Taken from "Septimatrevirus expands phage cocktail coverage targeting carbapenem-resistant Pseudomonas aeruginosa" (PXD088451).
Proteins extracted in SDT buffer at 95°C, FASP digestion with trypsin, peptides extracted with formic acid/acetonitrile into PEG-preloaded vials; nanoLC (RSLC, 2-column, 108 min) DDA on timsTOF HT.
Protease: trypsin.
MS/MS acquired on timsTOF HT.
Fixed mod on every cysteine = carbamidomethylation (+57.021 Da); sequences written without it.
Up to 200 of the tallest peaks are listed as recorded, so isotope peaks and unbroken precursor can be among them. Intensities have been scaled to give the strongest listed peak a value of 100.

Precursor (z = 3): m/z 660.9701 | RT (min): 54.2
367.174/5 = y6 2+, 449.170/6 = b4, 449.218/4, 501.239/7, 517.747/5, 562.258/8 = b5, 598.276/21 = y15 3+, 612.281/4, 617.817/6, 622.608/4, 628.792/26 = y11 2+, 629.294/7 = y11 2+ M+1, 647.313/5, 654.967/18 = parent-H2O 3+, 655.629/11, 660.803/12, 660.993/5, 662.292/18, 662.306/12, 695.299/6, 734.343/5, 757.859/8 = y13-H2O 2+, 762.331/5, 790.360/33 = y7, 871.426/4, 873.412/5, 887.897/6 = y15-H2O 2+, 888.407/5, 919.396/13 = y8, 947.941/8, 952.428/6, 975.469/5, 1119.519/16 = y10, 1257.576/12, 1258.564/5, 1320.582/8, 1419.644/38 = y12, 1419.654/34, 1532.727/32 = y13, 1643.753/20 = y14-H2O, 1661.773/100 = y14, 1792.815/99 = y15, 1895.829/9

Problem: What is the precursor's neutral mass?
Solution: Subtract 1.00728 from the m/z and multiply the result by 3: 1979.888 Da.

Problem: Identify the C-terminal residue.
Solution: It is lysine (K).

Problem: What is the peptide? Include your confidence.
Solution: STMEIYHSLEGAEEEQK (0.99)